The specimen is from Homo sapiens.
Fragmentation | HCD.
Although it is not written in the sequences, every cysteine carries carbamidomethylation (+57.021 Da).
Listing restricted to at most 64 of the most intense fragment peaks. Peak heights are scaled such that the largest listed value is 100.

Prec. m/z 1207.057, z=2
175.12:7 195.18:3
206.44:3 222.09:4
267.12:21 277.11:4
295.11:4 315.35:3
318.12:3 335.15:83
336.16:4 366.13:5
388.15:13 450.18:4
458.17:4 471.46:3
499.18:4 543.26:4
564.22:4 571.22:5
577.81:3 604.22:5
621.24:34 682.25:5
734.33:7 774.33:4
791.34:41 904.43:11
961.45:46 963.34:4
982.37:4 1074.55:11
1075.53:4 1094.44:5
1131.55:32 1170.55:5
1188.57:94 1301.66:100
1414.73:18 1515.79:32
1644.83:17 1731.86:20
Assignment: MYSDGQSETILGGLGLGLGGGDCR (confident)
Elemental formula: C99H161N29O37S2; Monoisotopic mass: 2412.1050 Da; Bonds covered: 17 of 23; Protein: Aflatoxin B1 aldehyde reductase member 2 (AKR7A2, O43488); Residues: 76-99; Protein's organism: Homo sapiens; Precursor neutral mass: 2412.099 Da; Order not fixed by the main ion series: M1-Y2, S3-Q6, G13-L14
Peak labels: y1 (175.12); a2 (267.12); b2 (295.11); y2-NH3 (318.12); y2 (335.15); internal YSD (366.13); internal SDGQ (388.15); y3 (450.18); y5 (564.22); y6-NH3 (604.22); y6 (621.24); b6 (682.25); y7 (734.33); y8-NH3 (774.33); y8 (791.34); y9 (904.43); y10 (961.45); b10-H2O (1094.44); y12 (1131.55); y13-H2O (1170.55); y13 (1188.57); y14 (1301.66); y15 (1414.73); y16 (1515.79); y17 (1644.83); y18 (1731.86)